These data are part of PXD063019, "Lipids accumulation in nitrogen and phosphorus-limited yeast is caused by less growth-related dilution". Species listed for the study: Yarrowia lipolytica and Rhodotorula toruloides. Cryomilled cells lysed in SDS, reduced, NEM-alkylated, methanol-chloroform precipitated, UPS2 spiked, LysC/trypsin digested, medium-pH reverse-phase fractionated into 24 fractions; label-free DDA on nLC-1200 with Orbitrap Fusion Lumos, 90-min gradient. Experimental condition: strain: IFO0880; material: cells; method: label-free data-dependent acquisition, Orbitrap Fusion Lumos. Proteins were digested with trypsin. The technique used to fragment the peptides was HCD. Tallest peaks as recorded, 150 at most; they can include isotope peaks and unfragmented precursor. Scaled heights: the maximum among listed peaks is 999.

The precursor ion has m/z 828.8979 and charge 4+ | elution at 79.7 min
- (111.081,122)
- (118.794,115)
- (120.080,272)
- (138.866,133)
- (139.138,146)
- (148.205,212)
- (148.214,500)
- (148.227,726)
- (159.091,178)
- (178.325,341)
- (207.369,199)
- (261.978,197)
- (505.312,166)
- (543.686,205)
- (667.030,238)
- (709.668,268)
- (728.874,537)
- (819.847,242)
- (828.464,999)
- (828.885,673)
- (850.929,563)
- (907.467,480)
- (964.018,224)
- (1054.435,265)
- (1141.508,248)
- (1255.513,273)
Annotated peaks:
850.93  b15 2+
728.87  b13 2+
907.47  b16 2+
1255.51  y11
120.08  imm. F
1054.44  y9
964.02  b17 2+
Proposed peptide: QIEHLNSAHNVNVPFILMNSFNTDDDTAR [weak]